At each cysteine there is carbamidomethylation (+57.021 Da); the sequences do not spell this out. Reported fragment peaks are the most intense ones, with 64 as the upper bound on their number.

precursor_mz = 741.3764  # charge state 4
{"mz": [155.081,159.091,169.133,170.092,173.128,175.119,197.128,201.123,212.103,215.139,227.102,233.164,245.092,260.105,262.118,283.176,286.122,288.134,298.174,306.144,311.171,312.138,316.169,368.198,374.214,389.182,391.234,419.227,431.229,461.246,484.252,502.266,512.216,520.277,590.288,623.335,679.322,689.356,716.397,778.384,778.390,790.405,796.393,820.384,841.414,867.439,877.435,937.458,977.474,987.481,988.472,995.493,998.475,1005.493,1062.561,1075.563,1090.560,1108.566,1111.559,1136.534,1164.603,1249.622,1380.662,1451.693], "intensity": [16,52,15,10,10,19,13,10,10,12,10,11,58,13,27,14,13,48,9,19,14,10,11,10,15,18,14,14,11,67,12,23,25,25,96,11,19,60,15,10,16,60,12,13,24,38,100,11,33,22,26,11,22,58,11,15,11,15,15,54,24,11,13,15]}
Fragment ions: y1 (175.12); y3 (374.21); y4 (461.25); y5 (590.29); y6 (689.36); y7 (790.41); y8 (877.44); y9 (1005.49); y10 (1136.53); y11 (1249.62); y12 (1380.66); y13 (1451.69); b3 (306.14); b4 (419.23); b5 (520.28); b7 (716.40); y9-H2O (987.48); y9-NH3 (988.47); b3-H2O (288.13); b5-H2O (502.27); a4 (391.23); int(PG) (155.08); int(PV-CO) (169.13); int(TV-CO) (173.13); int(PV) (197.13); int(TV) (201.12); int(PGG) (212.10); int(IT) (215.14); int(MQ) (260.11); int(GPM) (286.12); int(TPV) (298.17); int(VPGG) (311.17); int(AML) (316.17)
First choice: ASFITPVPGGVGPMTVAMLMQSTVESAQR - 0.99
Formula: C128H212N34O40S3
Theoretical neutral mass: 2961.4762 Da
Cleavages seen: 16 of 28
Order not fixed by the main ion series: A1-F3, P6-V7, P8-V16, A27-Q28

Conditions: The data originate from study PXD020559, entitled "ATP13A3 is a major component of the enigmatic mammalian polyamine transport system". Organism(s): Cricetulus griseus. The study asks why mutant Chinese hamster ovary cells (CHO-MG) take up less polyamine and resist the polyamine synthesis inhibitor MGBG. Label-free membrane proteomics compared four biological replicates each of wild-type CHO and CHO-MG cells, alongside genome sequencing and knockdown or complementation of ATP13A3. Conditions of this sample: strain: CHO cells; material: cells; extract: membrane fraction. The digesting enzyme was trypsin. Note that the instrument was Q Exactive HF. Fragment m/z values are singly charged equivalents where a charge could be assigned, and as recorded otherwise.